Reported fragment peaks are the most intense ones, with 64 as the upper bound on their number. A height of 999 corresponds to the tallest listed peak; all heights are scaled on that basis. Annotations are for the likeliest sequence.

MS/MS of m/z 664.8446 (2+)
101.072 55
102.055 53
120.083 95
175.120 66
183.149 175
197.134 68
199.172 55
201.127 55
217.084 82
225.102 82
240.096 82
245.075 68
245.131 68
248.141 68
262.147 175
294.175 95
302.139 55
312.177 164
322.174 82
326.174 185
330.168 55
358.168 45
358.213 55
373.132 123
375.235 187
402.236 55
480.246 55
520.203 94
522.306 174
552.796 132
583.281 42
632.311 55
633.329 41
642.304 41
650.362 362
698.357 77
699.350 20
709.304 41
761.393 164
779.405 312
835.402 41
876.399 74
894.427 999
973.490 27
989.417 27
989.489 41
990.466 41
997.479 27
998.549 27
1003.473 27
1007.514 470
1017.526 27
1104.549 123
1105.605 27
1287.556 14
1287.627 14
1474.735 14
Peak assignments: 101.072 Imm-Q; 102.055 Imm-E; 120.083 Imm-F; 175.120 y1; 245.075 int DE; 262.147 y2; 322.174 b3; 358.213 y3-NH3; 375.235 y3; 520.203 int DEQF; 522.306 y4; 552.796 y9^2; 633.329 y5-NH3; 650.362 y5; 761.393 y6-H2O; 779.405 y6; 894.427 y7; 989.489 y8-H2O; 1007.514 y8; 1104.549 y9
Best match: [Gln->pyro-Glu]-QIPLDEQFLSR
P(correct): 99%
Next best: none found
Chemical formula: C60H93N15O19
Calculated monoisotopic mass: 1327.6772 Da
Error: -1.9 ppm
Share of listed intensity explained: 63%
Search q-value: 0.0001
Protein: Aldehyde oxidase 1 (AOX1, P80456)
Protein positions: 389-399
Organism: Oryctolagus cuniculus
Observed mass: 1327.675 Da
Residues whose order the peaks leave open: Q1-I2

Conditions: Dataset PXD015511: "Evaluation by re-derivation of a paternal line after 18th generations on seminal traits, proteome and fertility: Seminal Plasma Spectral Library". Taxonomy: Oryctolagus cuniculus. Pooled seminal plasma was resolved by 1D SDS-PAGE into 5 slices, in-gel trypsin digested, and analysed by nano-LC (C18, 30 min gradient) on a TripleTOF 5600 in data-dependent acquisition for a spectral library. Sample details: strain: paternal line R; material: seminal plasma; extract: 1D SDS-PAGE gel slices, in-gel trypsin digest. For digestion, trypsin was used. Acquired on TripleTOF 5600.